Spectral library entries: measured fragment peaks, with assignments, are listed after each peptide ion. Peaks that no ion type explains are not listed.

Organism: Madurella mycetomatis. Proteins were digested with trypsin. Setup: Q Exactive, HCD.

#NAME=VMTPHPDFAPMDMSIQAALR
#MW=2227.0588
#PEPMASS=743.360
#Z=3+
m/z | rel. int. [%] | annotation
--- | --- | ---
171.113 | 15 | internal TP-28
175.119 | 61 | y1
181.097 | 15 | internal TP-18
199.107 | 13 | internal TP
203.121 | 50 | a2
207.125 | 21 | internal PH-28
213.086 | 24 | internal PD
235.118 | 29 | internal PH
242.150 | 14 | internal IQ
344.127 | 100 | internal PMD
359.241 | 20 | y3
430.278 | 68 | y4
558.342 | 84 | y5
665.303 | 38 | internal PHPDFA
671.422 | 37 | y6
758.453 | 88 | y7
889.491 | 43 | y8
996.467 | 58 | b9
1004.520 | 60 | y9
1135.570 | 37 | y10
Match confidence: almost certain, 99%

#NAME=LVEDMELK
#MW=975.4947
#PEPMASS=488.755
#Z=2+
m/z | rel. int. [%] | annotation
--- | --- | ---
147.113 | 37 | y1
185.165 | 100 | a2
213.160 | 18 | b2
242.185 | 5 | y2-18
260.197 | 55 | y2
344.146 | 14 | internal VED
358.107 | 32 | internal EDM-18
371.229 | 23 | y3-18
376.117 | 41 | internal EDM
389.238 | 8 | y3
505.162 | 21 | internal EDME
520.280 | 29 | y4
635.304 | 14 | y5
746.333 | 11 | y6-18
764.348 | 42 | y6
863.416 | 18 | y7
Match confidence: almost certain, 99%

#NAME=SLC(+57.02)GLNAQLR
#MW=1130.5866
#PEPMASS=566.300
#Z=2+
m/z | rel. int. [%] | annotation
--- | --- | ---
143.118 | 17 | internal GL-28
158.092 | 12 | y1-17
171.113 | 13 | internal GL
173.129 | 100 | a2
175.119 | 44 | y1
183.113 | 3 | b2-18
190.064 | 6 | internal C(+57.02)G-28
201.123 | 19 | b2
218.060 | 27 | internal C(+57.02)G
288.203 | 17 | y2
314.147 | 6 | internal NAQ
331.143 | 12 | internal LC(+57.02)G
356.192 | 6 | internal GLNA
399.237 | 5 | y3-17
400.161 | 7 | b4-18
416.260 | 11 | y3
445.186 | 8 | internal C(+57.02)GLN
487.299 | 31 | y4
584.317 | 13 | y5-17
601.341 | 51 | y5
714.431 | 21 | y6
754.418 | 6 | y7-17
771.447 | 78 | y7
914.443 | 10 | y8-17
931.477 | 92 | y8
Match confidence: almost certain, 99%

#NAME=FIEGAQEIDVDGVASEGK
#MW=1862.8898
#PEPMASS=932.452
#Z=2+
m/z | rel. int. [%] | annotation
--- | --- | ---
204.134 | 22 | y2
233.164 | 100 | a2
257.122 | 15 | internal GAQ
258.108 | 24 | internal EGA
261.159 | 27 | b2
315.166 | 12 | y3-18
420.208 | 38 | y4
491.245 | 58 | y5
647.334 | 50 | y7
762.360 | 29 | y8
861.429 | 25 | y9
976.451 | 53 | y10
1346.629 | 18 | y13
Match confidence: almost certain, 99%